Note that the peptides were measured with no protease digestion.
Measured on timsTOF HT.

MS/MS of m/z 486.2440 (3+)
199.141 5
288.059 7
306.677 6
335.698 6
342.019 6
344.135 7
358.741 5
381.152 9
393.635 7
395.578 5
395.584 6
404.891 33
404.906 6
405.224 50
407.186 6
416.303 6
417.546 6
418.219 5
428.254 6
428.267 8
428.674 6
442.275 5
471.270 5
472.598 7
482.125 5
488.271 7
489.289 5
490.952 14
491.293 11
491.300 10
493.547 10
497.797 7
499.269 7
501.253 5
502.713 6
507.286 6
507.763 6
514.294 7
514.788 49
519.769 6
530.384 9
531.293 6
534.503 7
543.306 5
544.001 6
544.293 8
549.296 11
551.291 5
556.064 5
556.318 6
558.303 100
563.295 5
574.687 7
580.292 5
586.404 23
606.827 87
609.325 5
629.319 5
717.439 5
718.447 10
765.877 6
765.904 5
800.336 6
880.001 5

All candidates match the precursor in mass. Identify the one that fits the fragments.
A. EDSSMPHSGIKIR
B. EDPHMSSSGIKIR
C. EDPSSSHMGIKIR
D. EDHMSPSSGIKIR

Option C. Matched ions (b and y): 3 for A, 4 for B, 7 for C and 3 for D.

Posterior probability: 99%
Peak annotations:
y11^3	404.89
y3	416.30
y8^2	471.27
y9^2	514.79
y10-H2O^2	549.30
y10^2	558.30
y5	586.40
y11^2	606.83
y6	717.44